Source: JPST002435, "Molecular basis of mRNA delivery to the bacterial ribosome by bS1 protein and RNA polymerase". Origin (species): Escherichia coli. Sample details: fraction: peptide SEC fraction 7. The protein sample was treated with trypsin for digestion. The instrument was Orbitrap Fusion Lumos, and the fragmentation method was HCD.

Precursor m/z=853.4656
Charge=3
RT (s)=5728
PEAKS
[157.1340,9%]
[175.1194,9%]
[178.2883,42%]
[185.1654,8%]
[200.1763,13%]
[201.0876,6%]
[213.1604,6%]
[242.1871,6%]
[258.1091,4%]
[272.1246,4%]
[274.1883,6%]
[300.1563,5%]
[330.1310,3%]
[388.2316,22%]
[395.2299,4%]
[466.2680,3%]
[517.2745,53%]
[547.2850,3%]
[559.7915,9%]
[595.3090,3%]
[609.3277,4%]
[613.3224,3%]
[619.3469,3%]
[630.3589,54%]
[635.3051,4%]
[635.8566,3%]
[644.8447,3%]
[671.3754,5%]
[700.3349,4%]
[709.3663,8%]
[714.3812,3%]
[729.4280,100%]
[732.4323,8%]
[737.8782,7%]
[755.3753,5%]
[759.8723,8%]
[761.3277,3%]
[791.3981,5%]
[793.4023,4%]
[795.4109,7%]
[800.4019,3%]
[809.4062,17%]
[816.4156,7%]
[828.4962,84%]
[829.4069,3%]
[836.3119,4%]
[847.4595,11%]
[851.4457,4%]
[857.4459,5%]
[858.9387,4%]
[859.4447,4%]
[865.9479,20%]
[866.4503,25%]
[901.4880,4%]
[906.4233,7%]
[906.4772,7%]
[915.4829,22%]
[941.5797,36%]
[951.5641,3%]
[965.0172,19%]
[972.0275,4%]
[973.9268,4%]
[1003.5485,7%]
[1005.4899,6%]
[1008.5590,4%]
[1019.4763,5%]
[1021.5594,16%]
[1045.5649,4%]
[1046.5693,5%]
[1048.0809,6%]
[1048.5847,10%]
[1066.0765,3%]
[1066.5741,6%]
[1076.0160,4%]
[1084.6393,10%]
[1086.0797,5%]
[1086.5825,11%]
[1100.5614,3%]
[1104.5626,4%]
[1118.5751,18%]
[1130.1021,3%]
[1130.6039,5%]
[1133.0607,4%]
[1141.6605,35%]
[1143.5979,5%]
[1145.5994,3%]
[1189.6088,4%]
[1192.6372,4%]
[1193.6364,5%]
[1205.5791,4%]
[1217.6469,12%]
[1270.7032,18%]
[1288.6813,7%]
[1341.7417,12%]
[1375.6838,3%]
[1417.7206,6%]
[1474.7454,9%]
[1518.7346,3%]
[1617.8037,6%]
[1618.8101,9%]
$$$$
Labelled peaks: 175.12: y1 +R, 274.19: y2 +V, 388.23: y3 +N, 517.27: y4 +E, 630.36: y5 +L, 729.43: y6 +V, 828.50: y7 +V, 941.58: y8 +L, 1084.64: y9 +E[Methyl], 1141.66: y10 +G, 1270.70: y11 +E, 635.86: y11++, 1341.74: y12 +A, 671.38: y12++, 213.16: b2 +LV, 619.35: b5 +KDY, 732.43: b6 +L, 847.46: b7 +D, 1003.55: b9 +GV, 1118.58: b10 +D, 559.79: b10++, 1217.65: b11 +V, 609.33: b11++, 1288.68: b12 +A, 644.84: b12++, 1417.72: b13 +E, 709.37: b13++, 1474.75: b14 +G, 737.88: b14++, 1617.80: b15 +E[Methyl], 809.41: b15++, 865.95: b16++ +L, 915.48: b17++ +V, 965.02: b18++ +V, 1021.56: b19++ +L, 1086.08: b20++ +E, 1192.64: b22++ +NV, 1100.56: b10-H2O, 800.40: b15-H2O++, 906.48: b17-H2O++, 185.17: a2, 201.09: int(AE), 258.11: int(AEG), 272.12: int(DGV), 300.16: int(VAE), 330.13: int(EGE[Methyl]), 866.45: b16++ isotope, 1086.58: b20++ isotope, 1618.81: b15 isotope
Call: LVKDYLDGVDVAEGE[Methyl]LVVLENVR
Assignment confidence: 0.90
Alternative assignments: none in contention
Formula: C114H188N28O38 | Calculated monoisotopic mass: 2557.3639 Da | Precursor error: +4.3 ppm | Species: Escherichia coli